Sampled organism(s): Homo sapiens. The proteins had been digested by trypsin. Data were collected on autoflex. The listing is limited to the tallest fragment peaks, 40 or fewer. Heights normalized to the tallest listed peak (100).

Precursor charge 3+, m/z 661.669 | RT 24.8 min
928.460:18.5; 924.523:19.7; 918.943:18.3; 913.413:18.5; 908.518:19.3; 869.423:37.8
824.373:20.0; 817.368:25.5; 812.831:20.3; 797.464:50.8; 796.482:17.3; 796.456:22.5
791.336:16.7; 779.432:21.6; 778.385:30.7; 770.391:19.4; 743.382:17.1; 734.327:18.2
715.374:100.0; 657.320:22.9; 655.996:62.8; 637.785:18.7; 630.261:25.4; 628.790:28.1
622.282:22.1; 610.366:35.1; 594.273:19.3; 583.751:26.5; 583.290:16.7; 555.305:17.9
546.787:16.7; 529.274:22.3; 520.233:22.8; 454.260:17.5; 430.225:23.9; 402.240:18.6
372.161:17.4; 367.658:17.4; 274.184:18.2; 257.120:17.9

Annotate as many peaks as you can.
257.120: internal-QQ
430.225: b4
454.260: y8-NH3++
546.787: y10-NH3++
555.305: y10++
594.273: b12++
610.366: y5
628.790: b13-H2O++
637.785: b13++
655.996: precursor-NH3+++
779.432: y7-NH3
796.456: y7
817.368: b8
869.423: b17++
913.413: b10-H2O
918.943: b18++
924.523: y8

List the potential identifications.
KDSVWGSGGGQQSVNHLVK
Match confidence: 99%
Close rivals: none

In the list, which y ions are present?
y5, y7, y8 and y10.

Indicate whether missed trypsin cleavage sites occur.
1 missed, following K1.